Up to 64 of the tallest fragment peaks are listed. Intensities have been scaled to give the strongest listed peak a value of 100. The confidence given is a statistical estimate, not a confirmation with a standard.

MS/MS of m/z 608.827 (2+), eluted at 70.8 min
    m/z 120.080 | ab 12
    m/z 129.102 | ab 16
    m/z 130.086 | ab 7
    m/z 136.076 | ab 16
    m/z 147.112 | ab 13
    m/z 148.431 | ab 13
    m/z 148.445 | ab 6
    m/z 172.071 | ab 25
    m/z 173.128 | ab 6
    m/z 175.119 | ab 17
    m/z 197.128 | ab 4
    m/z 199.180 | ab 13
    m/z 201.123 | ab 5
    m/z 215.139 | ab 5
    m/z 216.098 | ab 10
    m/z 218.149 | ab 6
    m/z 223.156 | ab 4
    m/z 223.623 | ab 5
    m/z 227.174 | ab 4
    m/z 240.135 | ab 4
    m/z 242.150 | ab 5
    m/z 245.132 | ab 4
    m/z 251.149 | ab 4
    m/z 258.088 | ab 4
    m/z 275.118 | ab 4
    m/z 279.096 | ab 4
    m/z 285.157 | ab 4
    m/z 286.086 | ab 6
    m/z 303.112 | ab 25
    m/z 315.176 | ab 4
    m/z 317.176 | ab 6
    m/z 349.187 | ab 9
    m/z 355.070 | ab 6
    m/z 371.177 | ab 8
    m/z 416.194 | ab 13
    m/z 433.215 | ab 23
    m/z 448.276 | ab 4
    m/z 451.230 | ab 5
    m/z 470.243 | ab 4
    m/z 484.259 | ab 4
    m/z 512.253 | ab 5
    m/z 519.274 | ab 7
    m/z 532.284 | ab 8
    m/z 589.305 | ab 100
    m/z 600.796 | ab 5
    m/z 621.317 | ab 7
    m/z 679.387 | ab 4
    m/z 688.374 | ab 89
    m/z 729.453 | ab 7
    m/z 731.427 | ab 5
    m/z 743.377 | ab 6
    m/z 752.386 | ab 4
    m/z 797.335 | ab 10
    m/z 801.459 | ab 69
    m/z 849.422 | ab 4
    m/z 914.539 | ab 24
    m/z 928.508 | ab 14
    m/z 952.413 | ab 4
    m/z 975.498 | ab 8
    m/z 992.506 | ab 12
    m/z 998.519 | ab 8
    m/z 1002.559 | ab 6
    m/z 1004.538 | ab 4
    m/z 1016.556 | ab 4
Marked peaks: 175.119 is y1, 433.215 is y5, 532.284 is y6, 589.305 is y7, 688.374 is y8, 801.459 is y9, 914.539 is y10, 172.071 is b2, 303.112 is b3, 416.194 is b4, 286.086 is b3-NH3, 512.253 is b5-NH3, 275.118 is a3, 199.180 is internal LL-CO, 227.174 is internal LL, 245.132 is internal ML
Match: GNMLLVGVGGSGR
Est. probability: 0.99
Monoisotopic mass: 1215.6394 Da
Bonds covered: 8 of 12
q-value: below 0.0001
Order not shown by the fragments: G1-N2, G9-G12

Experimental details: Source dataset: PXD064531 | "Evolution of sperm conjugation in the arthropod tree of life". Conditions of this sample: organism: Cuerna striata; material: spermatostyles (pooled from several males); extract: SDS-PAGE gel slice, in-gel tryptic digest; fraction: gel slice 2. enzyme=trypsin. For these measurements the instrument was Orbitrap Fusion Lumos.